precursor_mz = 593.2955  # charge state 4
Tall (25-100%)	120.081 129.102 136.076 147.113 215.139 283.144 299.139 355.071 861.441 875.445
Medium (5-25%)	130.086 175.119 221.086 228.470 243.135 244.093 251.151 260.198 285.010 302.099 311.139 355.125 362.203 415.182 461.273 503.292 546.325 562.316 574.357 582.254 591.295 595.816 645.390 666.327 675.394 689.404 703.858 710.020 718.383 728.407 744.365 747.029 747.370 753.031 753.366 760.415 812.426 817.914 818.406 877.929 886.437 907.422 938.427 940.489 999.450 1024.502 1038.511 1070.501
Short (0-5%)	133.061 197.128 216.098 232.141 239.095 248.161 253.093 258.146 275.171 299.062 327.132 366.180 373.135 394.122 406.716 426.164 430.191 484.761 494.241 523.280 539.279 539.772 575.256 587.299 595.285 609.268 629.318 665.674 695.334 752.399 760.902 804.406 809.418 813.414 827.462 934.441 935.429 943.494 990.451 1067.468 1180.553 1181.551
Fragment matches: y1 +K 147.113, y2 +L 260.198, y5 +TAN 546.325, y7 +HE 812.426, y7^2 406.716, y8 +Q 940.489, y9^2 +H 539.279, y10^2 +L 595.816, y12^2 +TD 703.858, y14^2 +DL 817.914, y15^2 +H 886.437, y15^3 591.295, y18^3 +DQL 710.020, y19^3 +E 753.031, b2 +LE 243.135, b10 1180.553, b17^3 666.327, y1-H2O 129.102, y1-NH3 130.086, y10-NH3^2 587.299, y12-NH3^2 695.334, y15-NH3^2 877.929, b10-NH3^2 582.254, b17-NH3^2 990.451, a2 215.139, internal-EDQ-H2O 355.125, internal-LHD 366.180, internal-EDQ 373.135, y19^3 iso1 753.366, b10 iso1 1181.551
Possible sequences:
- LEDQLHDLTDLHQHETANLK (0.99)
Modified residues: none
Molecular formula: C101H160N30O36
Calculated monoisotopic mass: 2369.1612 Da
Precursor mass error: -3.5 ppm
Share of listed intensity explained: 26%
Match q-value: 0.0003
Protein: Transmembrane and coiled-coil domain protein 3 (TMCC3, Q9ULS5)
Species: Homo sapiens
Neutral mass: 2369.153 Da

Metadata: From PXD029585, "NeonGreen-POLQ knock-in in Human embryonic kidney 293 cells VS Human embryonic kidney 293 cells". Origin (species): Homo sapiens. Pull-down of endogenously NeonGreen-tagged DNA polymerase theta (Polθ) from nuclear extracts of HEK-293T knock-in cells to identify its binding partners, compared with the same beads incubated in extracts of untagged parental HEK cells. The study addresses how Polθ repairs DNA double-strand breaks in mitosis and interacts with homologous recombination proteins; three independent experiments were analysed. Conditions of this sample: strain: HEK-293T; material: nuclear extract; extract: mNeonGreen-Trap immunoprecipitation. Enzyme: trypsin. Instrument: Orbitrap Exploris 480, HCD.